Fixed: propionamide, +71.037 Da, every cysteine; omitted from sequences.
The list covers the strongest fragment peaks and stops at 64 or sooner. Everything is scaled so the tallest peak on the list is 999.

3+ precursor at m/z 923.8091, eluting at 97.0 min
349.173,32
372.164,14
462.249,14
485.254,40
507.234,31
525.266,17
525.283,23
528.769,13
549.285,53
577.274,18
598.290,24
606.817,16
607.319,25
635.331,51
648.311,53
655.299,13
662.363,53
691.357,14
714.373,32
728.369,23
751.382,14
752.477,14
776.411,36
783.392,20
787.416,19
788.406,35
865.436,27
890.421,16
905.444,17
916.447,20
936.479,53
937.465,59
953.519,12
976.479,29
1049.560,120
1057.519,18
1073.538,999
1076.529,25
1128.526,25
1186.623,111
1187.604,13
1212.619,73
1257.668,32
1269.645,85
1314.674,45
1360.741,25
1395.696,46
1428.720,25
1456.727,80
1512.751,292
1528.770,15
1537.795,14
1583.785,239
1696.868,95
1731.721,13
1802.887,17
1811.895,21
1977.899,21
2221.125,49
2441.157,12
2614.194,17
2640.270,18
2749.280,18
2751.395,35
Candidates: {"VPSAGADGPLALYGWGALPAENISLCR": 0.95}
Mods: only the fixed ones
Chemical formula: C124H193N33O37S
Precursor mass error: +3.6 ppm
Explained intensity: 71%
Organism: Homo sapiens
Measured neutral mass: 2768.405 Da
Order taken from the database: V1-D7, P9-L10, L25-R27
Identified fragments: {"372.164": "internal GWGA", "462.249": "y3", "525.266": "internal PAENI", "528.769": "y9-17(2+)", "549.285": "y4", "598.290": "b7", "655.299": "b8", "662.363": "y5", "776.411": "y6", "865.436": "b10", "905.444": "y7", "936.479": "b11", "976.479": "y8", "1049.560": "b12", "1073.538": "y9", "1186.623": "y10", "1212.619": "b13", "1257.668": "y11", "1269.645": "b14", "1314.674": "y12", "1512.751": "b16", "1583.785": "b17", "1696.868": "b18", "2221.125": "b23"}

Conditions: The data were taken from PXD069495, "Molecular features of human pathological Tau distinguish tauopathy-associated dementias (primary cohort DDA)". The sample under study is from Homo sapiens. Peptides were generated by digestion with trypsin. Instrument: timsTOF Pro.